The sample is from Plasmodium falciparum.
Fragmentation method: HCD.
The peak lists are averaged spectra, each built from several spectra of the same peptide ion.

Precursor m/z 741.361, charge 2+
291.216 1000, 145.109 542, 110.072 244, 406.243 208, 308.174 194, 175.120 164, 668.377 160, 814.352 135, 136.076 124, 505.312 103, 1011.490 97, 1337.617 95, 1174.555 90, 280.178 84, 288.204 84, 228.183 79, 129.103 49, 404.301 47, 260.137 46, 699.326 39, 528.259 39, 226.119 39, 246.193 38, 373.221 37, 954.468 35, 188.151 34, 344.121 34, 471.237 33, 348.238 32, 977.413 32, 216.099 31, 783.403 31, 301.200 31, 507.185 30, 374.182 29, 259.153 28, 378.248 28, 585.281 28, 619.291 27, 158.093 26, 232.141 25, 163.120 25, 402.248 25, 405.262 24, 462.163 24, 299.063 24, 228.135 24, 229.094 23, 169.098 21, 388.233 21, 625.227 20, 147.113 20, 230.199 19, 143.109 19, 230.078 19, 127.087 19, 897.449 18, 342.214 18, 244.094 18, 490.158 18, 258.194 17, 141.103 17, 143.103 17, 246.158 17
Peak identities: y1 +K(+144.10) at 291.216 | y2 +D at 406.243 | y3 +V at 505.312 | y4 +Y at 668.377 | y5 +D at 783.403 | y6 +N at 897.449 | y7 +G at 954.468 | y8 +G at 1011.490 | y9 +Y at 1174.555 | b1 +(+144.10)-Y at 308.174 | b2 +Y at 471.237 | b3 +G at 528.259 | b4 +G at 585.281 | b5 +N at 699.326 | b6 +D at 814.352 | b7 +Y at 977.413 | y2-H2O at 388.233 | a1 at 280.178 | int GGN at 229.094 | int ND at 230.078 | int GGND at 344.121 | imm Y at 136.076 | intact tag at 145.109
What it could be:
1. (+144.10)-YYGGNDYVDK(+144.10) (99%)
PTMs: an iTRAQ 4-plex tag on the N-terminus and an iTRAQ 4-plex tag on K10
Formula: C62[13C]6H96N14[15N]2O21
Calculated mass: 1480.7078 Da
Bonds covered: 9 of 9
Species: Plasmodium falciparum
Order taken from the database: none